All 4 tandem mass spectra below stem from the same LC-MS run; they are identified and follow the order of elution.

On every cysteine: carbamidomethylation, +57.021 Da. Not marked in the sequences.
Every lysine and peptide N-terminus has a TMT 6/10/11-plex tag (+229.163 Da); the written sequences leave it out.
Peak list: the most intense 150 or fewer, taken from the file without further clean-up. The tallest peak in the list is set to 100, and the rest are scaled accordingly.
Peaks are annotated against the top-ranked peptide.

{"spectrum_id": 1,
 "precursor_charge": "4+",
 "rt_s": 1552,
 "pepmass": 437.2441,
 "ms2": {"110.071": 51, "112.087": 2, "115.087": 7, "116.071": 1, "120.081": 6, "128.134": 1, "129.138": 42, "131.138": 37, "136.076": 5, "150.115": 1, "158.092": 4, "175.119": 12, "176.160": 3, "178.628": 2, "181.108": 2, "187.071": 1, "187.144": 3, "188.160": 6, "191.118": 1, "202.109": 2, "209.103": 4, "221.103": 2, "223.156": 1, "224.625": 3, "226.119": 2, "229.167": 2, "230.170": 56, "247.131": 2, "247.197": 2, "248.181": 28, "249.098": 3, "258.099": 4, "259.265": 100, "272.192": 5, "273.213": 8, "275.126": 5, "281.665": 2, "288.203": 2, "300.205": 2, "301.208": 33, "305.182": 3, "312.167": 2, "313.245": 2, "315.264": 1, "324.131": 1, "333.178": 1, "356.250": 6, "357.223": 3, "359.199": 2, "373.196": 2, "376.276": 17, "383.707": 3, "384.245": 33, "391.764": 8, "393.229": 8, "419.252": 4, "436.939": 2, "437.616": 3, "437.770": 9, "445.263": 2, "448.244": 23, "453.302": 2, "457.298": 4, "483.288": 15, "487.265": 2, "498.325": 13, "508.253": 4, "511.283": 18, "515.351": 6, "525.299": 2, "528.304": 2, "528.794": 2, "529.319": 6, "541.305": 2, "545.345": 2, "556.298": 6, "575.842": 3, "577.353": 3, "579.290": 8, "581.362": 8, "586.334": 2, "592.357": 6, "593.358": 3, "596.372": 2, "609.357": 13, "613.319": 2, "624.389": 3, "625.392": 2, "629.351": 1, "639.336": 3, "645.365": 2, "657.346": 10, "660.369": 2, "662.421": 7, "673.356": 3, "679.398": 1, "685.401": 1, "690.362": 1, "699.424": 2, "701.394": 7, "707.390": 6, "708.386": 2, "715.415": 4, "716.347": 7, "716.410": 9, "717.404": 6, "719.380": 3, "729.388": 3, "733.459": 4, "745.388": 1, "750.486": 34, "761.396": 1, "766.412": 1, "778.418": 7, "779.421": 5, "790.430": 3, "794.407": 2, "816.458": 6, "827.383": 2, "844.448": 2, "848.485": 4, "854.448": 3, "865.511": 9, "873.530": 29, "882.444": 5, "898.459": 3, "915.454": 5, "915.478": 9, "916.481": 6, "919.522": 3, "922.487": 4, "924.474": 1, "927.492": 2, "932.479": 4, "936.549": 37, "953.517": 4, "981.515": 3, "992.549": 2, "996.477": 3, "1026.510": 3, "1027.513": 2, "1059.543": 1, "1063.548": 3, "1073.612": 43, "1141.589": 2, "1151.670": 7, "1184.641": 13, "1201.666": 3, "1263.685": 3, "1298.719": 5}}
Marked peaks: 376.28 y1 | 750.49 y4 | 865.51 y5 | 936.55 y6 | 1073.61 y7 | 1201.67 y8 | 1298.72 y9 | 301.21 b1 | 448.24 b2 | 673.36 b4 | 996.48 b7 | 515.35 y2-NH3 | 662.42 y3-NH3 | 733.46 y4-NH3 | 848.49 y5-NH3 | 919.52 y6-NH3 | 528.30 y7-H2O^2 | 528.79 y7-NH3^2 | 1184.64 y8-NH3 | 384.25 b2-CH4SO | 609.36 b4-CH4SO | 932.48 b7-CH4SO | 273.21 a1 | 645.37 a4 | 324.13 HAD internal | 110.07 imm(H) | 112.09 imm(R-NH3) | 120.08 imm(F) | 230.17 whole tag | 128.13 reporter | 129.14 reporter | 131.14 reporter
Assignment: AM[Oxidation]PQHADAFRK - very strong
Modifications: oxidation on M2
Cleavages seen: 8 of 10
Source protein: Manganese-binding lipoprotein MntA (mntA, O34385)
Organism: Bacillus subtilis
Order taken from the database: A8-R10

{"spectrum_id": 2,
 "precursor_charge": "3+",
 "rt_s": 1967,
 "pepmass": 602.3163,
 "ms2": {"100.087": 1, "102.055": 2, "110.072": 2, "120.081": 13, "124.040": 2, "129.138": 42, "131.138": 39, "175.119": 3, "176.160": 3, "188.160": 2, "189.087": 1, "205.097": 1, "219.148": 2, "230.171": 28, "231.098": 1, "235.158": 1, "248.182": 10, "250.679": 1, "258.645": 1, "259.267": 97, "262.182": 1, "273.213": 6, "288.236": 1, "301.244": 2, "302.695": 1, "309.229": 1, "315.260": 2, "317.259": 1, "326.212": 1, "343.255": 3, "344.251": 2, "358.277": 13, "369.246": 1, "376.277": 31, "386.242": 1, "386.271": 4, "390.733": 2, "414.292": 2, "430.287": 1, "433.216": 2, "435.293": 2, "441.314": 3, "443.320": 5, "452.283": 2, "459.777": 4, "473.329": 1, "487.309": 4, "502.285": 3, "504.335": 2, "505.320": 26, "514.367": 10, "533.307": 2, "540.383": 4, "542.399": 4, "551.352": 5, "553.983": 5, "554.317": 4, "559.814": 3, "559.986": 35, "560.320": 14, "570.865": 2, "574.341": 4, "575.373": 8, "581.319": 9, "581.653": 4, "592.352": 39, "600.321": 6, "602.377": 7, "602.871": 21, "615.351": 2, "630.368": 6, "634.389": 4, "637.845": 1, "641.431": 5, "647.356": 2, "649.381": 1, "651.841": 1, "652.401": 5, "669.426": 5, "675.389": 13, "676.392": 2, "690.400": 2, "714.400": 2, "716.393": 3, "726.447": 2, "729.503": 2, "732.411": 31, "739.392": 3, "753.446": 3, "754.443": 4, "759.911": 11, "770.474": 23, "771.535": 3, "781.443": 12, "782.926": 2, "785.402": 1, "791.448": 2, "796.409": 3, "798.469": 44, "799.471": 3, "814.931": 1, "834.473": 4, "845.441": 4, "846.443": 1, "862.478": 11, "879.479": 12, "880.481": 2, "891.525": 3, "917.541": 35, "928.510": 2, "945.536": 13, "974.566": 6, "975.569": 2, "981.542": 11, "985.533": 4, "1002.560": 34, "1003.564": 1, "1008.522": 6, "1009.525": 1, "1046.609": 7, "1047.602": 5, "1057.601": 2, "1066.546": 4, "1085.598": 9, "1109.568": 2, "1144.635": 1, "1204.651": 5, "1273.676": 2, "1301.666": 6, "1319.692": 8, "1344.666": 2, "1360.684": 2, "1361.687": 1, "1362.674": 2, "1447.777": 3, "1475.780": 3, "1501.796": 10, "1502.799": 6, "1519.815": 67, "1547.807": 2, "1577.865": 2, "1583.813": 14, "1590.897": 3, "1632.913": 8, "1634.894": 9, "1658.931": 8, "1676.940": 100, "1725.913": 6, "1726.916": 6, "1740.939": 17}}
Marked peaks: 376.28 y1 | 505.32 y2 | 592.35 y3 | 739.39 y4 | 796.41 y5 | 386.27 b1 | 533.31 b2 | 862.48 b5 | 1066.55 b7 | 487.31 y2-H2O | 574.34 y3-H2O | 675.39 y4-CH4SO | 732.41 y5-CH4SO | 879.48 y6-CH4SO | 1008.52 y7-CH4SO | 1109.57 y8-CH4SO | 258.65 b2-NH3^2 | 615.35 b3-NH3 | 669.43 b4-CH4SO | 716.39 b4-NH3 | 798.47 b5-CH4SO | 845.44 b5-NH3 | 945.54 b6-CH4SO | 1002.56 b7-CH4SO | 358.28 a1 | 834.47 a5 | 102.06 imm(E) | 120.08 imm(F) | 230.17 whole tag | 129.14 reporter | 131.14 reporter | 676.39 y4-CH4SO isotope | 799.47 b5-CH4SO isotope | 846.44 b5-NH3 isotope | 880.48 y6-CH4SO isotope | 1003.56 b7-CH4SO isotope | 1009.53 y7-CH4SO isotope
Assignment: RM[Oxidation]VTEFGM[Oxidation]SEK - very strong
Modifications: oxidation on M2 and oxidation on M8
Cleavages seen: 8 of 10
Source protein: ATP-dependent zinc metalloprotease FtsH (ftsH, P37476)
Organism: Bacillus subtilis
Order taken from the database: V3-E5

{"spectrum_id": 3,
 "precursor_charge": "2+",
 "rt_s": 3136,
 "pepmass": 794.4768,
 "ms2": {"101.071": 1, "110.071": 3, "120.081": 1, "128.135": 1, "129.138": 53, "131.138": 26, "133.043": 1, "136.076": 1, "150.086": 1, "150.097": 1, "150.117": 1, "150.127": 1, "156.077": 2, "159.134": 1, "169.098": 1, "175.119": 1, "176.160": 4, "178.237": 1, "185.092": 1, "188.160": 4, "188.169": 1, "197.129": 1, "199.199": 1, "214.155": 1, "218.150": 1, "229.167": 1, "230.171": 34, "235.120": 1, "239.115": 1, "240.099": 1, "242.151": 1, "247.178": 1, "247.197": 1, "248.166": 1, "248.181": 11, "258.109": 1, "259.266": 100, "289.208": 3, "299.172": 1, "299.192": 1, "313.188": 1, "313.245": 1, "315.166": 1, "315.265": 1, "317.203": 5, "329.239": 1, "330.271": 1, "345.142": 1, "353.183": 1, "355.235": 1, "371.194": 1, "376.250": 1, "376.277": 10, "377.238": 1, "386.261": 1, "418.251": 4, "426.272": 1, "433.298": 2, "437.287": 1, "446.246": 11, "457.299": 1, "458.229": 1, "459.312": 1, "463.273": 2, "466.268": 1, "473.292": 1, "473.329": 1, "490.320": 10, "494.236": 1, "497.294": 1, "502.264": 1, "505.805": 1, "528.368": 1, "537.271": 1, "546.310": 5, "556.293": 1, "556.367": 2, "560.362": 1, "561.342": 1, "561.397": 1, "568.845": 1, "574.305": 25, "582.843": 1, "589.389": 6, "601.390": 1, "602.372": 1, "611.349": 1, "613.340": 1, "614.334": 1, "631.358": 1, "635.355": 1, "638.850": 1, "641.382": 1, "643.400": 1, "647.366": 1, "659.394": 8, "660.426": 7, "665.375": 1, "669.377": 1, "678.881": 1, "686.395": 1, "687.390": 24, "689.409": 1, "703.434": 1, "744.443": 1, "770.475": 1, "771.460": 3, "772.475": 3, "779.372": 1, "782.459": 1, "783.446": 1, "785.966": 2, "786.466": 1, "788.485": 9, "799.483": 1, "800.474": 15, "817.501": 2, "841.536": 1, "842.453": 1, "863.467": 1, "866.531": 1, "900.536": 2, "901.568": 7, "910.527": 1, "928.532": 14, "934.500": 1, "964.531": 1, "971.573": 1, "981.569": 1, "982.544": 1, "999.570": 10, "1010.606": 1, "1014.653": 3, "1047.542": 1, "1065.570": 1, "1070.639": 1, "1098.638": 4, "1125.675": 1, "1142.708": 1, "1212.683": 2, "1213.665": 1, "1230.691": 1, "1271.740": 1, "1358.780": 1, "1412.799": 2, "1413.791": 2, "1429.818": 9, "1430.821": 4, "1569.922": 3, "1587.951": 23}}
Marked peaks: 376.28 y1 | 490.32 y2 | 589.39 y3 | 660.43 y4 | 788.49 y5 | 901.57 y6 | 1014.65 y7 | 1142.71 y8 | 317.20 b1 | 446.25 b2 | 574.31 b3 | 687.39 b4 | 800.47 b5 | 928.53 b6 | 999.57 b7 | 1098.64 b8 | 1212.68 b9 | 473.29 y2-NH3 | 643.40 y4-NH3 | 771.46 y5-NH3 | 556.29 b3-H2O | 669.38 b4-H2O | 782.46 b5-H2O | 783.45 b5-NH3 | 910.53 b6-H2O | 981.57 b7-H2O | 982.54 b7-NH3 | 289.21 a1 | 418.25 a2 | 546.31 a3 | 659.39 a4 | 772.48 a5 | 900.54 a6 | 971.57 a7 | 1070.64 a8 | 785.97 precursor-NH3^2 | 1587.95 precursor | 214.16 QL-CO internal | 240.10 EQ-H2O internal | 242.15 QL internal | 258.11 EQ internal | 299.17 QAV internal | 313.19 IQA internal | 353.18 EQL-H2O internal | 355.24 QLI internal | 371.19 EQL internal | 426.27 LIQA internal | 101.07 imm(Q) | 230.17 whole tag | 128.14 reporter | 129.14 reporter | 131.14 reporter | 786.47 precursor-NH3^2 isotope
Assignment: SEQLIQAVNK - very strong
Modifications: only the fixed ones
Cleavages seen: 9 of 9
Source protein: General stress protein 20U (dps, P80879)
Organism: Bacillus subtilis
Order taken from the database: none

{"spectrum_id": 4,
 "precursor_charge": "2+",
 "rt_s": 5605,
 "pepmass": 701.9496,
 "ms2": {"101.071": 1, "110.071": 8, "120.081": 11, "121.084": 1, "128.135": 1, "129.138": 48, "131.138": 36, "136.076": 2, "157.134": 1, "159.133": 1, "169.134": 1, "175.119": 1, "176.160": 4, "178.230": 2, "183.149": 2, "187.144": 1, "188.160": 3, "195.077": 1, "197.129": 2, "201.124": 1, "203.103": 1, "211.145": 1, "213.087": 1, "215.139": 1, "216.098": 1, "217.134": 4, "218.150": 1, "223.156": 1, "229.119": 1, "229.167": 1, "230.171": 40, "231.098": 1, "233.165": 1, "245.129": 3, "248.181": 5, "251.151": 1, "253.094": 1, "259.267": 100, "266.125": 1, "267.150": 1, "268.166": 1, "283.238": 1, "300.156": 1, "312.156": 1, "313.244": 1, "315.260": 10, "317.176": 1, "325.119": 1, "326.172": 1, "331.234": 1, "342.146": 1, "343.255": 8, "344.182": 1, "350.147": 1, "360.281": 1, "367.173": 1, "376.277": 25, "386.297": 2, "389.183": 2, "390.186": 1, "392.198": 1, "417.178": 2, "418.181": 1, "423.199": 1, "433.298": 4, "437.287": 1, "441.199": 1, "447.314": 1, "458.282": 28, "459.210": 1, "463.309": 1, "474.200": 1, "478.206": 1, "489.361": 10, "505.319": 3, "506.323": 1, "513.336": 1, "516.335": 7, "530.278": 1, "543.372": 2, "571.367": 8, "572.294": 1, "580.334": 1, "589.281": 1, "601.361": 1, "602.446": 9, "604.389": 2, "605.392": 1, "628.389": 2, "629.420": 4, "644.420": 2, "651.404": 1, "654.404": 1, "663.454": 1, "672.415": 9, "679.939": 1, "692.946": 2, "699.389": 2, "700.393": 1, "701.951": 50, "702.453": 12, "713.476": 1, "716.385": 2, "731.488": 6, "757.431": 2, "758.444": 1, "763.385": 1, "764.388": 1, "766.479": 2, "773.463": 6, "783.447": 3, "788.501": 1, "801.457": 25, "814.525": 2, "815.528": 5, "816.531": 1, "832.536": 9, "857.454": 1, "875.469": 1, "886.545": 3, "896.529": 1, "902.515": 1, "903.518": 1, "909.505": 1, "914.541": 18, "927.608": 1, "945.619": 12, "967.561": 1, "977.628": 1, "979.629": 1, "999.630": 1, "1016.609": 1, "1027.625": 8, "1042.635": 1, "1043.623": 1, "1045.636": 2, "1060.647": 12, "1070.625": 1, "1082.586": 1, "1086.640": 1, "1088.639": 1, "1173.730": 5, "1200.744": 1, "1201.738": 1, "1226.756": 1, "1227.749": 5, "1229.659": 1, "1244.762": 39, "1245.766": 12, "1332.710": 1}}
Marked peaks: 376.28 y1 | 489.36 y2 | 602.45 y3 | 731.49 y4 | 832.54 y5 | 945.62 y6 | 1060.65 y7 | 343.26 b1 | 458.28 b2 | 571.37 b3 | 672.42 b4 | 801.46 b5 | 914.54 b6 | 1027.63 b7 | 713.48 y4-H2O | 814.53 y5-H2O | 927.61 y6-H2O | 1042.64 y7-H2O | 1043.62 y7-NH3 | 654.40 b4-H2O | 783.45 b5-H2O | 896.53 b6-H2O | 315.26 a1 | 543.37 a3 | 644.42 a4 | 773.46 a5 | 886.55 a6 | 999.63 a7 | 692.95 precursor-H2O^2 | 701.95 precursor^2 | 326.17 LTE-H2O internal | 344.18 LTE internal | 459.21 DLTE internal | 230.17 whole tag | 128.14 reporter | 129.14 reporter | 131.14 reporter | 702.45 precursor^2 isotope
Assignment: IDLTELLK - very strong
Modifications: only the fixed ones
Cleavages seen: 7 of 7
Source protein: Probable 3'-5' exonuclease KapD (kapD, O05231)
Organism: Bacillus subtilis
Order taken from the database: none

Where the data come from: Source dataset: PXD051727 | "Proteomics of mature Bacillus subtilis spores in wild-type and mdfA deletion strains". Sample species: Bacillus subtilis PY79. Cleaved with trypsin. These spectra were measured on Orbitrap Fusion.